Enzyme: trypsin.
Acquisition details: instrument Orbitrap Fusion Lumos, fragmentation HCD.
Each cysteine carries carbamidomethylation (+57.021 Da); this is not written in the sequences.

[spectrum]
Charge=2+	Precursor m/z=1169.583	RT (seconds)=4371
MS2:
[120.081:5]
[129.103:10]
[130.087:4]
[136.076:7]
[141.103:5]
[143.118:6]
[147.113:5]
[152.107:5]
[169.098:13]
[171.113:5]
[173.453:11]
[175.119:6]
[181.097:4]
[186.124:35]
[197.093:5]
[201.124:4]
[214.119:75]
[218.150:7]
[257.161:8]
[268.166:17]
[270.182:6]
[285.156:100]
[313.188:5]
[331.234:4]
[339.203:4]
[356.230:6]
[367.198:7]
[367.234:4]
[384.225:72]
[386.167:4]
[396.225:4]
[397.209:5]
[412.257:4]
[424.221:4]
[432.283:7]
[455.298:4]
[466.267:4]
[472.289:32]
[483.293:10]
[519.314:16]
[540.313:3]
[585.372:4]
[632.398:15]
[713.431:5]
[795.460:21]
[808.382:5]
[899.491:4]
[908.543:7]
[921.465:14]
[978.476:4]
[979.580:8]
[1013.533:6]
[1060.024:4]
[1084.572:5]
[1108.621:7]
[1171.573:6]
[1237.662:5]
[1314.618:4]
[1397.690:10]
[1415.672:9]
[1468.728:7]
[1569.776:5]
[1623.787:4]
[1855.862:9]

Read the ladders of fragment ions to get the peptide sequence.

Converting the precursor at m/z 1169.583 (2+) to neutral mass gives 2337.151 Da.

y ladder, starting at 19.018 for water plus a proton, read from the C-terminus:
y1 147.113: +128.095 = K
y2 218.150: +71.037 = A
y3 331.234: +113.084 = L/I
y4 432.283: +101.049 = T
y5 519.314: +87.031 = S
y6 632.398: +113.084 = L/I
y7 795.460: +163.062 = Y
y8 908.543: +113.083 = L/I
y9 979.580: +71.037 = A
y10 1108.621: +129.041 = E
y11 1237.662: +129.041 = E
y12 1397.690: +160.028 = C(+57.02)
y13 1468.728: +71.038 = A
y14 1569.776: +101.048 = T
y? 1855.862: +286.086 = a gap (residues unknown)
Whole peptide (MH+) minus the last y ion: 482.30 = a gap (residues unknown)

b ladder, starting at 1.007 for a proton, read from the N-terminus:
b2 214.119: +213.112 = tentatively G + R, or N + V, order unknown
b3 285.156: +71.037 = A
b4 384.225: +99.069 = V
b5 483.293: +99.068 = V
b6 540.313: +57.020 = G

Given the precursor mass, the b ion at 540.313 and the y ion at 1569.776 break bonds that are 229.08 apart: tentatively D + N, order unknown

That gives [213.112]AVVG[229.08]TACEEALYLSTLAK; these steps do not settle the rest. Leu and Ile weigh the same, so both are written L.

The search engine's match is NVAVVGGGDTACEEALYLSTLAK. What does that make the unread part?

- NV: calculated 213.111, observed 213.112
- GGD: calculated 229.070, observed 229.08
The whole peptide comes to 2337.152 Da, against 2337.151 measured.

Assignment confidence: 0.99
Labelled peaks:
  129.103 y1-H2O
  130.087 y1-NH3
  136.076 imm. Y
  143.118 VA-CO internal
  147.113 y1
  171.113 VA internal
  186.124 a2
  197.093 b2-NH3
  201.124 y2-NH3
  214.119 b2
  218.150 y2
  257.161 a3
  270.182 VAV internal
  285.156 b3
  313.188 VVGG internal
  331.234 y3
  356.230 a4
  367.198 b4-NH3
  384.225 b4
  432.283 y4
  455.298 a5
  466.267 b5-NH3
  483.293 b5
  519.314 y5
  540.313 b6
  632.398 y6
  795.460 y7
  908.543 y8
  979.580 y9
  1108.621 y10
  1237.662 y11
  1397.690 y12
  1468.728 y13
  1569.776 y14
  1855.862 y18